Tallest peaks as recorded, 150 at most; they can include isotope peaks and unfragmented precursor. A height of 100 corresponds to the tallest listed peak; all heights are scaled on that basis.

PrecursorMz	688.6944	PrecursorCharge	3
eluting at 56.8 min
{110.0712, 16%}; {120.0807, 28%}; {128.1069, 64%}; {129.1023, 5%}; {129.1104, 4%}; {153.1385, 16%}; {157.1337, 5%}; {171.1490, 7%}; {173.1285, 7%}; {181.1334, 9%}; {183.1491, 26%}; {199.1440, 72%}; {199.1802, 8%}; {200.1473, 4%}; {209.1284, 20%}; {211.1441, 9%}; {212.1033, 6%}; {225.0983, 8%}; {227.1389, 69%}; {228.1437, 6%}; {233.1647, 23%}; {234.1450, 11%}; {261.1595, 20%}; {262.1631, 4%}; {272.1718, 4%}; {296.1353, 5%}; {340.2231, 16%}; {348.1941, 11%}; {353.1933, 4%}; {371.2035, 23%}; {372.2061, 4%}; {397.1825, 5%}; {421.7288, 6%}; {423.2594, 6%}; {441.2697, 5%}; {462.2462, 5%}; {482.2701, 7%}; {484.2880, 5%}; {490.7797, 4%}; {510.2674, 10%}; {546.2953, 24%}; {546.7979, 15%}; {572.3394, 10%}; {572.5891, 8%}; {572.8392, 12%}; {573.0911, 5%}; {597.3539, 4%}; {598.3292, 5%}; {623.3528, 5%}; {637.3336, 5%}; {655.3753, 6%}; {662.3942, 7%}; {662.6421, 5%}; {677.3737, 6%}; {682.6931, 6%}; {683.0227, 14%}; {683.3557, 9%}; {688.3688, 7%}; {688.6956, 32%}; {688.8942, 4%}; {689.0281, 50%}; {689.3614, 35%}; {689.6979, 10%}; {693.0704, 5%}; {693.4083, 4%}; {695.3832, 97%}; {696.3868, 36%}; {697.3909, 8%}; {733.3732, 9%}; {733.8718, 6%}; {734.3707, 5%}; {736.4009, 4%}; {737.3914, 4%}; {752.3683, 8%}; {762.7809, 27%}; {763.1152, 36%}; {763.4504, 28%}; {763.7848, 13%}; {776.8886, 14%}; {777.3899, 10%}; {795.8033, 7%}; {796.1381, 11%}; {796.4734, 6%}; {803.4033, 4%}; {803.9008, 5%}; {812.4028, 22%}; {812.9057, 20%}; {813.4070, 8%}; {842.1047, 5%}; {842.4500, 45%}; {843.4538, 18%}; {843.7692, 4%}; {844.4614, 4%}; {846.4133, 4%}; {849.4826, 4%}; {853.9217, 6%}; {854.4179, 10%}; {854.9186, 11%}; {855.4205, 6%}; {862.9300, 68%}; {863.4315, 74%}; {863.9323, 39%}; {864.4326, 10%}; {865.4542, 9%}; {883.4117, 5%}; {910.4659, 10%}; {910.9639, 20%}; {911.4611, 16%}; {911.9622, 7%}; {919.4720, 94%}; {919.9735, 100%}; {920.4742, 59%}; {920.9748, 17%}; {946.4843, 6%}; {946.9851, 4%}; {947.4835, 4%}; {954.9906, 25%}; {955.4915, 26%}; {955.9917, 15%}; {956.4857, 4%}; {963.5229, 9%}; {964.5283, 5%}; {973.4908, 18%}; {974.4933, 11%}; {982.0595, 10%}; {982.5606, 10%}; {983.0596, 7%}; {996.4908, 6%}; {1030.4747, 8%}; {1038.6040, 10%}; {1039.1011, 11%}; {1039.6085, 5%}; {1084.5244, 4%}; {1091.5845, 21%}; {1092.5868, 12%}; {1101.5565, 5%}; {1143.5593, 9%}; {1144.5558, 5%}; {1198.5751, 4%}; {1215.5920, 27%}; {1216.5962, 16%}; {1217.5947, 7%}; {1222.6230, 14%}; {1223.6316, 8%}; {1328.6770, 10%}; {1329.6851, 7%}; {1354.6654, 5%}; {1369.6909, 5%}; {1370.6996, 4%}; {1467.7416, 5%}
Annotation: 110.0712: Imm-H, 120.0807: Imm-F, 128.1069: a1, 129.1023: y1-18, 129.1104: a1 isotope, 199.1440: a2, 200.1473: a2 isotope, 209.1284: b2-18, 212.1033: int PN, 225.0983: int SH, 227.1389: b2, 228.1437: b2 isotope, 234.1450: y2, 296.1353: int ASH, 340.2231: b3, 348.1941: y6^2, 353.1933: y3-18, 371.2035: y3, 372.2061: y3 isotope, 397.1825: int TASH, 421.7288: y7^2, 423.2594: b4-18, 441.2697: b4, 462.2462: int PNIH, 482.2701: b9^2, 484.2880: y4, 546.2953: b10^2, 546.7979: b10^2 isotope, 598.3292: y5, 677.3737: y6-18, 682.6931: prec-18^3, 683.0227: prec-17^3, 683.3557: prec-17^3 isotope, 688.6956: prec^3, 689.0281: prec^3 isotope, 689.3614: prec^3 2nd isotope, 689.6979: prec^3 3rd isotope, 695.3832: y6, 696.3868: y6 isotope, 697.3909: y6 2nd isotope, 733.3732: y12^2, 733.8718: y12^2 isotope, 734.3707: y12^2 2nd isotope, 736.4009: b7, 776.8886: y13^2, 777.3899: y13^2 isotope, 803.4033: y14-18^2, 803.9008: y14-17^2, 812.4028: y14^2, 812.9057: y14^2 isotope, 813.4070: y14^2 2nd isotope, 842.4500: y7, 843.4538: y7 isotope, 844.4614: y7 2nd isotope, 849.4826: b8, 853.9217: y15-18^2, 854.4179: y15-17^2, 854.9186: y15-17^2 isotope, 855.4205: y15-17^2 2nd isotope, 862.9300: y15^2, 863.4315: y15^2 isotope, 863.9323: y15^2 2nd isotope, 864.4326: y15^2 3rd isotope, 910.4659: y16-18^2, 910.9639: y16-17^2, 911.4611: y16-17^2 isotope, 911.9622: y16-17^2 2nd isotope, 919.4720: y16^2, 919.9735: y16^2 isotope, 920.4742: y16^2 2nd isotope, 920.9748: y16^2 3rd isotope, 954.9906: y17^2, 955.4915: y17^2 isotope, 955.9917: y17^2 2nd isotope, 956.4857: y17^2 3rd isotope, 963.5229: b9, 964.5283: b9 isotope, 973.4908: y8, 974.4933: y8 isotope, 1084.5244: y9-17, 1091.5845: b10, 1092.5868: b10 isotope, 1101.5565: y9, 1198.5751: y10-17, 1215.5920: y10, 1216.5962: y10 isotope, 1217.5947: y10 2nd isotope, 1222.6230: b11, 1223.6316: b11 isotope, 1328.6770: y11, 1329.6851: y11 isotope, 1369.6909: b12, 1370.6996: b12 isotope
Putative peptide: [Acetyl]-LALTASHINQMFPNIHSK - likely

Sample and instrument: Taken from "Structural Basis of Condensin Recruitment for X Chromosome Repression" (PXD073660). Source organism: Caenorhabditis elegans. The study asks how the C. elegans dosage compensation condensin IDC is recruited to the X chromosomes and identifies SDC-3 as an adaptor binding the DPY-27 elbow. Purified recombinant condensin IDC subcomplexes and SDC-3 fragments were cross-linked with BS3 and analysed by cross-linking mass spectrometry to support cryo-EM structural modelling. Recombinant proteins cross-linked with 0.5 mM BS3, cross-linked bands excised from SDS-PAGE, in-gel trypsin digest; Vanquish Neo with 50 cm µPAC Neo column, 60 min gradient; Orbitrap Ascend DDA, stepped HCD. Conditions of this sample: treatment: BS3 cross-linking; dose: 0.5 mM BS3; extract: in-gel trypsin digest of cross-linked bands. Digestion enzyme: trypsin. The spectra were recorded on Orbitrap Ascend.